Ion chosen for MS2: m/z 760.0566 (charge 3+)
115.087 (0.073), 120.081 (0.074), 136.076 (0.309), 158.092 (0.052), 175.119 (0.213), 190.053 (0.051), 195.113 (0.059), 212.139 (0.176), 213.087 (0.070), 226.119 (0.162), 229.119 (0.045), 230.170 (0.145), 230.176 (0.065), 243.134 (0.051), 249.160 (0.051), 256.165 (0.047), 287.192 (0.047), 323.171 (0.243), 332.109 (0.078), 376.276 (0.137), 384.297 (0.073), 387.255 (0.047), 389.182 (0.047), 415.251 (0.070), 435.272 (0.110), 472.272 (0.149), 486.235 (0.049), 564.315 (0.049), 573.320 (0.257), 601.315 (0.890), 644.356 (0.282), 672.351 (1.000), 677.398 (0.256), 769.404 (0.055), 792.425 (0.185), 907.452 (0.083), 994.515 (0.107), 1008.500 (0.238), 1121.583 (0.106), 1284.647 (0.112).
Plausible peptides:
1. (tmt)-GQGEAPPQYLTDDLEFLR, 0.99
Elemental formula: C99[13C]4H157N24[15N]O33
Calculated mass: 2277.1480 Da
Error: -0.0 ppm
Bonds covered: 15 of 17
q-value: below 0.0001
Source protein: Transforming acidic coiled-coil-containing protein 2 (TACC2, O95359)
Protein positions: 291-308
Observed mass: 2277.148 Da
Fragment ions:
115.087 (0.073) (unknown), 120.081 (0.074) (immonium F), 136.076 (0.309) (immonium Y), 158.092 (0.052) (y1-NH3+), 175.119 (0.213) (y1+), 190.053 (0.051) (unknown), 195.113 (0.059) (internal PP), 212.139 (0.176) (unknown), 213.087 (0.070) (unknown), 226.119 (0.162) (internal PQ), 229.119 (0.045) (internal DL), 230.170 (0.145) (intact tag), 230.176 (0.065) (unknown), 243.134 (0.051) (internal LE), 249.160 (0.051) (unknown), 256.165 (0.047) (unknown), 287.192 (0.047) (b1+), 323.171 (0.243) (internal PPQ), 332.109 (0.078) (internal TDD), 376.276 (0.137) (unknown), 384.297 (0.073) (unknown), 387.255 (0.047) (a2+), 389.182 (0.047) (internal PQY), 415.251 (0.070) (b2+), 435.272 (0.110) (y3+), 472.272 (0.149) (b3+), 486.235 (0.049) (internal PPQY), 564.315 (0.049) (y4+), 573.320 (0.257) (a4+), 601.315 (0.890) (b4+), 644.356 (0.282) (a5+), 672.351 (1.000) (b5+), 677.398 (0.256) (y5+), 769.404 (0.055) (b6+), 792.425 (0.185) (y6+), 907.452 (0.083) (y7+), 994.515 (0.107) (b8+), 1008.500 (0.238) (y8+), 1121.583 (0.106) (y9+), 1284.647 (0.112) (y10+).

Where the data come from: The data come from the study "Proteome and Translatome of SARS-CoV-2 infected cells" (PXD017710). The specimen is from Homo sapiens. Experimental condition: run type: fraction series; material: cells; fraction: 2. The proteins had been digested by trypsin. Instrument: Q Exactive HF (fragmentation by HCD).